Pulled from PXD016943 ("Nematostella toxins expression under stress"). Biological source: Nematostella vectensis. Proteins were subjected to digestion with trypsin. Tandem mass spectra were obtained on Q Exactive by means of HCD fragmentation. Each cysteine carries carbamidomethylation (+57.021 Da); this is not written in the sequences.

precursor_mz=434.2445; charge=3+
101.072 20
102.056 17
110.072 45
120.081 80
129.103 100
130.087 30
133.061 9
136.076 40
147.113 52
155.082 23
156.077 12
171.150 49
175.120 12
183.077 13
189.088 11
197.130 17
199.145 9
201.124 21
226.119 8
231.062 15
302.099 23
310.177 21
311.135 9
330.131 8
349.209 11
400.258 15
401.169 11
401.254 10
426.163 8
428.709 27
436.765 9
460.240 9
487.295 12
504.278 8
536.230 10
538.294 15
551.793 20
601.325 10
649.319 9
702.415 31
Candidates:
* VVDDAVSKSPGVK: 99%
Modifications: none
Precursor error: +6.3 ppm
Intensity explained: 44%
Bond coverage: 7 of 12
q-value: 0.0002
Protein: Acetyl-coenzyme A synthetase (NEMVEDRAFT_v1g187737, A7SAZ3)
Neutral mass: 1299.712 Da
Order taken from the database: A5-V6, S7-K8, P10-V12
Annotation: 129.10: y1-H2O | 130.09: y1-NH3 | 147.11: y1 | 171.15: a2 | 199.15: b2 | 302.10: internal DDA | 330.13: internal VDD | 400.26: y4 | 401.17: internal VDDA | 436.77: y9++ | 487.30: y5 | 551.79: y11++ | 601.33: y12++ | 702.42: y7